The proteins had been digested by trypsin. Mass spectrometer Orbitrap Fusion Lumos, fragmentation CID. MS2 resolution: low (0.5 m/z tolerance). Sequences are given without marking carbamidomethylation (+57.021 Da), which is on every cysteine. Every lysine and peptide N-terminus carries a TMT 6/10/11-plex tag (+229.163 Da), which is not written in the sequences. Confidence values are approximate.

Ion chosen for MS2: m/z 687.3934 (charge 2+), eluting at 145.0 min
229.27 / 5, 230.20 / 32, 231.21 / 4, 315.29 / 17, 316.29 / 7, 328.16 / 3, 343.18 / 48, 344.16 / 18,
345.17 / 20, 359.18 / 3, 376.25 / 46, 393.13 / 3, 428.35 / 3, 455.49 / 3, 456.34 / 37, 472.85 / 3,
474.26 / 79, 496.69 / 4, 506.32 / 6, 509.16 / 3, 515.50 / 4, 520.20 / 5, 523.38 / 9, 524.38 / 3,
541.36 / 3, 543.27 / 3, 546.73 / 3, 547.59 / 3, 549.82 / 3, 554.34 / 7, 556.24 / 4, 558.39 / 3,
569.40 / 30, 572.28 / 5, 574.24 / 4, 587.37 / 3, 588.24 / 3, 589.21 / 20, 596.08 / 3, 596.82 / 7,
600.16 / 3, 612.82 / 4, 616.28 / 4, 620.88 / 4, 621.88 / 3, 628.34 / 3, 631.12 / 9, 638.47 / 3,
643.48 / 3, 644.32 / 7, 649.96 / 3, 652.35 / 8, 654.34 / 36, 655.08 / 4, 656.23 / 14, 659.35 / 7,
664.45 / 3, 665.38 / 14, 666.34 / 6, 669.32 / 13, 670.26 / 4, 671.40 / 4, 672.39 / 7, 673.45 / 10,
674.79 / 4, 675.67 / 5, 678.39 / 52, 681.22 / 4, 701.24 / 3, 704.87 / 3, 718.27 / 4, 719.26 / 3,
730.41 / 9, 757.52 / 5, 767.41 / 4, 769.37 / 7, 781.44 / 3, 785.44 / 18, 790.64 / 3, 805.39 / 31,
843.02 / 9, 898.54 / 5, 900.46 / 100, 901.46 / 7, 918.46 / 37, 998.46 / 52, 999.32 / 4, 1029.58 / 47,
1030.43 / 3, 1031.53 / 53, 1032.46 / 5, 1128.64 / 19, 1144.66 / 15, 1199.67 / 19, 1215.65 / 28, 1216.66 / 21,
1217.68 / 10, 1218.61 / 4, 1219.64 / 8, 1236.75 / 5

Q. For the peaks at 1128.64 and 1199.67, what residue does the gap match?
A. Between the peaks lies a gap of 71.03, matching alanine (A), for which the residue mass is 71.04.

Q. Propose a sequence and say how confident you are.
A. LLLSEDEVAR (confidence 99%)

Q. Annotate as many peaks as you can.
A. 315.29 [a1], 328.16 [y3-NH3], 343.18 [b1], 345.17 [y3], 428.35 [a2], 456.34 [b2], 474.26 [y4], 541.36 [a3], 569.40 [b3], 572.28 [y5-NH3], 589.21 [y5], 638.47 [b4-H2O], 678.39 [prec-H2O++], 718.27 [y6], 757.52 [a5], 767.41 [b5-H2O], 785.44 [b5], 805.39 [y7], 900.46 [b6], 918.46 [y8], 1029.58 [b7], 1030.43 [b7 13C], 1031.53 [y9], 1032.46 [y9 13C], 1128.64 [b8], 1199.67 [b9]

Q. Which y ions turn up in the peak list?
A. y3, y4, y5, y6, y7, y8 and y9.